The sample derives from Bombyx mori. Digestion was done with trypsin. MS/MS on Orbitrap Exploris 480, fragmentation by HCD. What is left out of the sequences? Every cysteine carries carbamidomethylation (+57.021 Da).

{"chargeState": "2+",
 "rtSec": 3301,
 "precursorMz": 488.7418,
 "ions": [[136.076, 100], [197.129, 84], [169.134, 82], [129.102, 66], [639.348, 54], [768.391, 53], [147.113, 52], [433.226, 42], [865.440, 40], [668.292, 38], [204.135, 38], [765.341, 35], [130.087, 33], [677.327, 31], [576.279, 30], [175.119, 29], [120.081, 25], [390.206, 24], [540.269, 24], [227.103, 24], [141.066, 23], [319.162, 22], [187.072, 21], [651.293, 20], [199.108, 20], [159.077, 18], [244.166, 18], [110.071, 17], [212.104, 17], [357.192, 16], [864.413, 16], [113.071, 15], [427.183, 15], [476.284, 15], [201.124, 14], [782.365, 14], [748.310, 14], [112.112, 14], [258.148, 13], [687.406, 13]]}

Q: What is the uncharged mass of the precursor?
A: 975.469 Da; that is (m/z − 1.00728) times 2.

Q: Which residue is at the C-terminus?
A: Lysine, i.e. K.

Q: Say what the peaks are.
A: y1 +K (147.11) | y2 +G (204.14) | y3 +D (319.16) | y5 +WA (576.28) | y6 +T (677.33) | b2 +AD (187.07) | y1-H2O (129.10) | y1-NH3 (130.09) | a2 (159.08)

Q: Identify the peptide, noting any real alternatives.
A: ADLTWADGK
How sure: 99%
Other contenders: nothing close

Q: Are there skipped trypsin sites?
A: Count: 0.

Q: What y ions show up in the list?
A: y1, y2, y3, y5 and y6.

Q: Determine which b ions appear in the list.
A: b2.

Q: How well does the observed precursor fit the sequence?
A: Computed m/z 488.7404, giving +3.0 ppm error.